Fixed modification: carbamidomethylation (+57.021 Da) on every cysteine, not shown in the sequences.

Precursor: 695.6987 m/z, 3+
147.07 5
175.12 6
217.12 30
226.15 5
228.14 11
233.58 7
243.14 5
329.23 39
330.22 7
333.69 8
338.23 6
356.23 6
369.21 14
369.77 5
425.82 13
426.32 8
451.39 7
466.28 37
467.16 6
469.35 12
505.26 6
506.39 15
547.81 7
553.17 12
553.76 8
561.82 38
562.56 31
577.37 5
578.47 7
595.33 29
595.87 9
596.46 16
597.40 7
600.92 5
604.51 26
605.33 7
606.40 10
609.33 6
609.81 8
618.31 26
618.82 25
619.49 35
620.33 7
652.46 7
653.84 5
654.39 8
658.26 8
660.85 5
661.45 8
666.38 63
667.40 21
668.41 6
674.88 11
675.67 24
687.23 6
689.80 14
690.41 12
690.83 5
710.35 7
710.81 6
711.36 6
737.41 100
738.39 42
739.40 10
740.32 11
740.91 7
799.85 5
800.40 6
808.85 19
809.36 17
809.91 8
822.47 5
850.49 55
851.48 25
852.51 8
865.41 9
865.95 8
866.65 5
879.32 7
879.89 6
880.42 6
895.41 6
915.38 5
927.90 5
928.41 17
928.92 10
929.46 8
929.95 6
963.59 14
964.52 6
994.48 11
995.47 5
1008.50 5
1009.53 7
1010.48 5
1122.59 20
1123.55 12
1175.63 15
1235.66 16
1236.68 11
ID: INKLHSEGDQLLAAEHPGR (99%)
Monoisotopic mass: 2084.0763 Da
Precursor mass error: -1.0 ppm
Backbone bonds with an ion: 15 of 18
Species: Homo sapiens
Order not fixed by the main ion series: S6-E7, G8-D9, P17-G18
Labelled peaks: 175.12 y(1) | 329.23 y(3) | 466.28 y(4) | 595.33 y(5) | 666.38 y(6) | 333.69 y(6)^2 | 737.41 y(7) | 850.49 y(8) | 425.82 y(8)^2 | 963.59 y(9) | 740.32 y(14)^2 | 808.85 y(15)^2 | 865.41 y(16)^2 | 658.26 y(18)^3 | 228.14 b(2) | 356.23 b(3) | 469.35 b(4) | 606.40 b(5) | 822.47 b(7) | 994.48 b(9) | 1122.59 b(10) | 561.82 b(10)^2 | 1235.66 b(11) | 618.31 b(11)^2 | 674.88 b(12)^2 | 338.23 b(3)-18 | 451.39 b(4)-18 | 369.21 y(7)^2 or b(10)-18^3 | 689.80 precursor-18^3 | 467.16 y(4) M+1 | 667.40 y(6) M+1 | 738.39 y(7) M+1 | 851.48 y(8) M+1 | 964.52 y(9) M+1 | 995.47 b(9) M+1 | 1123.55 b(10) M+1 | 1236.68 b(11) M+1

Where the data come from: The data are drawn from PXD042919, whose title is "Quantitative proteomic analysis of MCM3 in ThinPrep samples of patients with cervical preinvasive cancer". The sample derives from Homo sapiens. The sample: material: cervical cytology cells (ThinPrep liquid-based sample); method: Orbitrap Fusion, DDA. The protease used was trypsin. Fragment masses are of low resolution, good to about 0.5 m/z.